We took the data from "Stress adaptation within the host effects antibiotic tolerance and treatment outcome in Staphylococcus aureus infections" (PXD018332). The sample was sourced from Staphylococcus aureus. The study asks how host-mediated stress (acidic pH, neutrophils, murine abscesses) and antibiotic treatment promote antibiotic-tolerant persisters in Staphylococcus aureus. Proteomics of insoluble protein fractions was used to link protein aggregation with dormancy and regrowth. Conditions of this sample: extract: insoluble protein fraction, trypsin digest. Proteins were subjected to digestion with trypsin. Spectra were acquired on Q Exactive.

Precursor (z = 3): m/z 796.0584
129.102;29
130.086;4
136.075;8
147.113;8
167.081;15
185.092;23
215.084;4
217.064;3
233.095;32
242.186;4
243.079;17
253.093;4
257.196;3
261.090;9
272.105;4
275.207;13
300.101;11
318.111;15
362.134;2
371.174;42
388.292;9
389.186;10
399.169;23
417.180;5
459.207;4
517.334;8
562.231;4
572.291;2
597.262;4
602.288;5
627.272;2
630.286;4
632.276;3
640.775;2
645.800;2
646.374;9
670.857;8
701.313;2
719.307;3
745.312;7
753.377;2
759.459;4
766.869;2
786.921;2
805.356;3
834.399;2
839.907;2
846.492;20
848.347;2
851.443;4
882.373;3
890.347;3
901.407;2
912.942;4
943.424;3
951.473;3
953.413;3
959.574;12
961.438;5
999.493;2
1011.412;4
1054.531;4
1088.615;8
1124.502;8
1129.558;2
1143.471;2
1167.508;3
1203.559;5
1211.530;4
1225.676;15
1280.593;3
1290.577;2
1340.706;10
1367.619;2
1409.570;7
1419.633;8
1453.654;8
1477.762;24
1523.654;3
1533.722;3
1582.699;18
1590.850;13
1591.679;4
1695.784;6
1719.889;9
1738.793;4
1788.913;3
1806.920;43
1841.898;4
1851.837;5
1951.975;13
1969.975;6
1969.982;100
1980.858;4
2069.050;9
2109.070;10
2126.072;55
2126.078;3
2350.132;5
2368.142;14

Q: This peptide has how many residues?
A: 20 residues in total.

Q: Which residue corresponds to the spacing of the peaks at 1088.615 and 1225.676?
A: Observed 137.061, residue mass 137.059, matched to histidine (H).

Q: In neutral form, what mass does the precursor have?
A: The calculation (m/z − 1.00728) × 3 returns 2385.153 Da.

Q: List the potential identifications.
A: {"EMGVYSELHDHEISIEEIKK": "99%"}

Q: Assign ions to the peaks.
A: y1-18 at 129.102, y1-17 at 130.086, Imm-Y at 136.075, y1 at 147.113, a2 at 233.095, int IK at 242.186, b2-18 at 243.079, int HD at 253.093, y2-18 at 257.196, b2 at 261.090, y2 at 275.207, b3-18 at 300.101, b3 at 318.111, y3 at 388.292, a4 at 389.186, b4-18 at 399.169, b4 at 417.180, int SIEE at 459.207, y4 at 517.334, b5-18 at 562.231, b11-18^2+ at 640.775, y5 at 646.374, y11^2+ at 670.857, y6 at 759.459, y13-18^2+ at 786.921, b14-18^2+ at 805.356, y7 at 846.492, y14-18^2+ at 851.443, y8 at 959.574, y18-18^2+ at 1054.531, y9 at 1088.615, b10-18 at 1143.471, y10 at 1225.676, y11 at 1340.706, b12-18 at 1409.570, y12 at 1477.762, y13 at 1590.850, y14 at 1719.889, y15-18 at 1788.913, y15 at 1806.920, y16-18 at 1951.975, y16 at 1969.982, b17-18 at 1980.858, y17 at 2069.050, y18 at 2126.078